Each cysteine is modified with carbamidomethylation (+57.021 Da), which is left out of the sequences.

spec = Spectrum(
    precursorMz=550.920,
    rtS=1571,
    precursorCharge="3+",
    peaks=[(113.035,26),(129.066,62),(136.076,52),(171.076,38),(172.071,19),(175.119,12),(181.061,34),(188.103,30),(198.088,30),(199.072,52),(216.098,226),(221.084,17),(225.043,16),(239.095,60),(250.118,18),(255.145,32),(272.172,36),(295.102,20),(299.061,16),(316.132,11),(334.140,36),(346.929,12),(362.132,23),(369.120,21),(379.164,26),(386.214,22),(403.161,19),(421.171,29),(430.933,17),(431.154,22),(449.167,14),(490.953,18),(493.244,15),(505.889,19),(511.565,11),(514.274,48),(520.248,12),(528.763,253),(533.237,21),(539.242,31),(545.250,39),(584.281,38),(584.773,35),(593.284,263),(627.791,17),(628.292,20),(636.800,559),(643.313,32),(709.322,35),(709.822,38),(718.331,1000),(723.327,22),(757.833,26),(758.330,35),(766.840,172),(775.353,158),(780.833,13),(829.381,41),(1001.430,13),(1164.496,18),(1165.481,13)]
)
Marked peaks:
m/z 175.119: y1
m/z 272.172: y2
m/z 386.214: y3
m/z 514.274: y4
m/z 643.313: y5
m/z 829.381: y7
m/z 493.244: y8^2
m/z 528.763: y9^2
m/z 593.284: y10^2
m/z 636.800: y11^2
m/z 718.331: y12^2
m/z 775.353: y13^2
m/z 216.098: b2
m/z 379.164: b3
m/z 255.145: y2-NH3
m/z 520.248: y9-NH3^2
m/z 584.281: y10-H2O^2
m/z 584.773: y10-NH3^2
m/z 627.791: y11-H2O^2
m/z 628.292: y11-NH3^2
m/z 709.322: y12-H2O^2
m/z 709.822: y12-NH3^2
m/z 766.840: y13-NH3^2
m/z 198.088: b2-H2O
m/z 199.072: b2-NH3
m/z 362.132: b3-NH3
m/z 449.167: b4-NH3
m/z 188.103: a2
m/z 545.250: p-NH3^3
m/z 136.076: Y immonium
Match: TNYSEARGEEQNPR
Posterior probability: 0.99
Close rivals: none found
Calculated mass: 1649.7394 Da | Explained intensity: 82% | Cleavages seen: 12 of 13 | Protein: Transmembrane protein 51 (TMEM51, Q9NW97)

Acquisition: Organism(s): Homo sapiens. Tandem mass spectra were obtained by HCD.